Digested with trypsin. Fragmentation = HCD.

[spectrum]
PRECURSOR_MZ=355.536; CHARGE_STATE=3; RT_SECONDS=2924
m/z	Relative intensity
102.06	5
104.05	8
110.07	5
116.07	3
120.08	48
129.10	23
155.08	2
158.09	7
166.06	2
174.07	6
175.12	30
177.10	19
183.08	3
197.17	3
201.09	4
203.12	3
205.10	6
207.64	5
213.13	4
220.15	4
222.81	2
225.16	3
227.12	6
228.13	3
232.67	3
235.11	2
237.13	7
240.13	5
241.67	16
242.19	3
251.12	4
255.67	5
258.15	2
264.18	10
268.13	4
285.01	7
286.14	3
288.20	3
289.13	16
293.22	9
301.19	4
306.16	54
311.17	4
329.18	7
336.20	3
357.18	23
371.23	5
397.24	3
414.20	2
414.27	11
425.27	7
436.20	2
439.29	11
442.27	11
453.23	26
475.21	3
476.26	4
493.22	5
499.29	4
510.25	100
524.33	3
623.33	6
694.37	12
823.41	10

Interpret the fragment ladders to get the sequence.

The neutral mass calculated from the precursor m/z 355.536 and charge 3+ is 1063.586 Da.

Series: y; read from: C-terminus; start: water plus a proton (19.018):
y1 175.12: +156.10 = R
y2 306.16: +131.04 = M
y3 453.23: +147.07 = F
y4 510.25: +57.02 = G
y5 623.33: +113.08 = L/I
y6 694.37: +71.04 = A
y7 823.41: +129.04 = E
Difference between MH+ and the last y ion: 241.18 = a gap that could be K + L/I

For the b series, read from the N-terminus and start from a proton (1.007):
b2 242.19: +241.18 = a gap that could be K + L/I
b3 371.23: +129.04 = E
b4 442.27: +71.04 = A

From these steps alone: {241.18}EALGFMR. Read L as L or I.

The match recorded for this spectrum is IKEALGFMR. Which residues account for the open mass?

241.18 Da is IK, whose residues add up to 241.179.
The whole peptide comes to 1063.585 Da, against 1063.586 measured.

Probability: 99%
Ions assigned: 102.06 = imm. E | 104.05 = imm. M | 120.08 = imm. F | 158.09 = y1-NH3 | 175.12 = y1 | 177.10 = GF-CO internal | 183.08 = EA-H2O internal | 201.09 = EA internal | 205.10 = GF internal | 225.16 = b2-NH3 | 227.12 = y3++ | 240.13 = KE-H2O internal | 242.19 = b2 | 258.15 = KE internal | 289.13 = y2-NH3 | 306.16 = y2 | 311.17 = KEA-H2O internal | 329.18 = KEA internal | 371.23 = b3 | 414.27 = a4 | 436.20 = y3-NH3 | 442.27 = b4 | 453.23 = y3 | 476.26 = y8++ | 493.22 = y4-NH3 | 510.25 = y4 | 623.33 = y5 | 694.37 = y6 | 823.41 = y7